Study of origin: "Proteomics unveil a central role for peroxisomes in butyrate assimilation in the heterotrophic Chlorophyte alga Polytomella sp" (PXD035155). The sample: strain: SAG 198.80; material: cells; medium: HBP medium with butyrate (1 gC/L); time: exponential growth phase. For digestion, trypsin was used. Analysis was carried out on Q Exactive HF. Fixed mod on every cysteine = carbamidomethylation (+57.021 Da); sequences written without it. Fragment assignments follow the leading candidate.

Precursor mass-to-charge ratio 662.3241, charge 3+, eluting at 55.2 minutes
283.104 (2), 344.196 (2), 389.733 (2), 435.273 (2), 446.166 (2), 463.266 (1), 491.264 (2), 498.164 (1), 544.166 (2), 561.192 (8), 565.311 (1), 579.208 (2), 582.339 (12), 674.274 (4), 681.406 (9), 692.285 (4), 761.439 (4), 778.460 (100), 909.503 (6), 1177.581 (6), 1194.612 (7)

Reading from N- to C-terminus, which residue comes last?
R, arginine.

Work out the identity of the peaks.
435.273 (y3 +FIR), 582.339 (y4 +F), 681.406 (y5 +V), 778.460 (y6 +P), 389.733 (y6²⁺), 909.503 (y7 +M), 1194.612 (y10 +GNN), 579.208 (b5), 692.285 (b6 +L), 565.311 (y4-NH3), 761.439 (y6-NH3), 1177.581 (y10-NH3), 283.104 (b3-H2O), 446.166 (b4-H2O), 561.192 (b5-H2O), 674.274 (b6-H2O), 344.196 (int PVF), 491.264 (int PVFF)

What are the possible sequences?
EGNYDLVGNNMPVFFIR (0.99)

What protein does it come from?
catalase (PPAR00522_LOCUS17514, A0A7S0VC05, Polytomella parva), residues 17 to 33.